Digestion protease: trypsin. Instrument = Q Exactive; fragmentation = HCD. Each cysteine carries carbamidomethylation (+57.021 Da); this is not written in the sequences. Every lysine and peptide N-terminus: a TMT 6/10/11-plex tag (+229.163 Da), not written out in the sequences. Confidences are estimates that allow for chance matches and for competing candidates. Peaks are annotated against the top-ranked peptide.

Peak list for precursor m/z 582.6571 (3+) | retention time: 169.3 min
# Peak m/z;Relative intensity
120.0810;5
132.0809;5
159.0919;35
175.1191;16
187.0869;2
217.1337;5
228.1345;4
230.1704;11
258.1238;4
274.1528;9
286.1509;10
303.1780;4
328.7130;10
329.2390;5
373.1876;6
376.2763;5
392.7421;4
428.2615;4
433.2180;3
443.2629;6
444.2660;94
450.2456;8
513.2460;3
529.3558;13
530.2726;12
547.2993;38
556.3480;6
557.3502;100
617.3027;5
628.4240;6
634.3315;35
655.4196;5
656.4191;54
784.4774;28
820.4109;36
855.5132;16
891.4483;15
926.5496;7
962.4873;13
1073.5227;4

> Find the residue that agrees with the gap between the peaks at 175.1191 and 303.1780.
The peaks are 128.0589 apart, matching glutamine (Q) with residue mass 128.0586.

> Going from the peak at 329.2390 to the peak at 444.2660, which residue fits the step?
Observed 115.0270, residue mass 115.0269, matched to aspartate (D).

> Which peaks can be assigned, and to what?
175.12 → y1
303.18 → y2
450.25 → y3
547.30 → y4
274.15 → y4 2+
634.33 → y5
820.41 → y6
891.45 → y7
962.49 → y8
329.24 → b1
444.27 → b2
557.35 → b3
656.42 → b4
784.48 → b5
855.51 → b6
926.55 → b7
286.15 → y2-NH3
433.22 → y3-NH3
530.27 → y4-NH3
617.30 → y5-NH3
1073.52 → y9-NH3
529.36 → a3
628.42 → a4
228.13 → int VQ
258.12 → int AW
373.19 → int PFQ
120.08 → F immonium
159.09 → W immonium
230.17 → tag ion

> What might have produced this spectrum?
VDIVQAAWSPFQR
ID confidence: 0.99

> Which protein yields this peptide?
Vitamin K-dependent gamma-carboxylase (GGCX, P38435), residues 486 to 498.

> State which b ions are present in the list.
b1, b2, b3, b4, b5, b6 and b7.

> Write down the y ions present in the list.
y1, y2, y3, y4, y5, y6, y7 and y8.